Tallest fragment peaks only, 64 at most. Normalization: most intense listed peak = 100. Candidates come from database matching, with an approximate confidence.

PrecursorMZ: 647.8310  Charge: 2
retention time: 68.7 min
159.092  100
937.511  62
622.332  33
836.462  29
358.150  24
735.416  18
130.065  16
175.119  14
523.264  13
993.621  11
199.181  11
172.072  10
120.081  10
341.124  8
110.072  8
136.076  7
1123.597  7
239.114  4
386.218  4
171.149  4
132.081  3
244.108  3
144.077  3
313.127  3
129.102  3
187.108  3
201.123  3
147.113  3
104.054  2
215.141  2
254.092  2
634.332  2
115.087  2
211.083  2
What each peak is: y1 (175.119); y4 (523.264); y5 (622.332); y6 (735.416); y7 (836.462); y8 (937.511); y9 (1123.597); b2 (172.072); b3 (358.150); b3-NH3 (341.124); a2 (144.077); internal-TI (215.141); internal-GW (244.108); immonium Y (136.076); immonium W (159.092)
Leading candidate: NGWTTIVNYAR
Assignment confidence: 0.99
Chemical formula: C58H87N17O17 | Precursor mass error: +0.7 ppm | Explained intensity: 78% | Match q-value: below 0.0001 | Order taken from the database: N1-G2, N8-A10

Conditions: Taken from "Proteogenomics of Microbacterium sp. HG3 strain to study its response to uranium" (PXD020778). Species sampled: Microbacterium sp. Conditions of this sample: strain: HG3. The sample was digested using trypsin. The instrument used was Q Exactive HF.